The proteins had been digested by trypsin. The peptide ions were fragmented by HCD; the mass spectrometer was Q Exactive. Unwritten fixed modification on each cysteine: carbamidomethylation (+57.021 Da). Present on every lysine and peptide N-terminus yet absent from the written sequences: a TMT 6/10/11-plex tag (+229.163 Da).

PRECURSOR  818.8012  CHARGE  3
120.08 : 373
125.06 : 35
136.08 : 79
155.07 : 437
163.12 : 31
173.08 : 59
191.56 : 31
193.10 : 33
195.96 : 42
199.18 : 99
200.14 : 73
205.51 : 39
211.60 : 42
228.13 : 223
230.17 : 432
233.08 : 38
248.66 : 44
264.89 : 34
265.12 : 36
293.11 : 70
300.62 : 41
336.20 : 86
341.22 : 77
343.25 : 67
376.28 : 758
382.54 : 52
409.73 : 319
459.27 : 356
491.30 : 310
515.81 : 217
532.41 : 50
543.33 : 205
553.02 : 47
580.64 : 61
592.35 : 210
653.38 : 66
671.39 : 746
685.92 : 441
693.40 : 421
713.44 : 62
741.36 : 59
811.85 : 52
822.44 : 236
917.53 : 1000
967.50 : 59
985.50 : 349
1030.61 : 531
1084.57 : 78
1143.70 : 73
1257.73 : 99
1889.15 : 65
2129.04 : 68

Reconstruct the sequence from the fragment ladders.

Since the precursor at m/z 818.8012 has charge 3+, its neutral mass is 2453.382 Da.

y series, read from the C-terminus, starting from water plus a proton (19.018):
y1 376.28: +357.26 = K(+229.16)
y2 491.30: +115.02 = D
y3 592.35: +101.05 = T
y4 693.40: +101.05 = T
y5 822.44: +129.04 = E
y6 985.50: +163.06 = Y
y7 1084.57: +99.07 = V
Going from the last y ion to the whole peptide (MH+): 1369.82 = an unread stretch

b series, read from the N-terminus, starting from a proton (1.007):
b1 343.25: +342.24 = L/I with the terminal +229.16
b3 543.33: +200.08 = a gap, perhaps A + E
b4 671.39: +128.06 = Q
b6 917.53: +246.14 = a gap, perhaps F + V
b7 1030.61: +113.08 = L/I
b8 1143.70: +113.09 = L/I
b9 1257.73: +114.03 = N

b 1257.73 plus y 1084.57 differs from the neutral mass plus two protons by 113.10 = L/I

Together the steps give L<gap 200.08>Q<gap 246.14>LLNLVYETTDK, with each open stretch written as its mass. L = Leu or Ile.

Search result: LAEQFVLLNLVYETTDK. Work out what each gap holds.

The gap of 200.08 is AE, calculated 200.080.
The gap of 246.14 is FV, calculated 246.137.
Whole peptide: calculated 2453.382 Da, measured 2453.382.

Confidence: 99%
Fragment annotation: 376.28 is y1+, 491.30 is y2+, 592.35 is y3+, 693.40 is y4+, 822.44 is y5+, 985.50 is y6+, 1084.57 is y7+, 343.25 is b1+, 543.33 is b3+, 671.39 is b4+, 917.53 is b6+, 1030.61 is b7+, 1143.70 is b8+, 1257.73 is b9+, 967.50 is y6-H2O+, 653.38 is b4-H2O+, 200.14 is LN-CO internal, 228.13 is LN internal, 265.12 is YE-CO internal, 293.11 is YE internal, 341.22 is LLN internal, 120.08 is immonium F, 136.08 is immonium Y, 230.17 is intact tag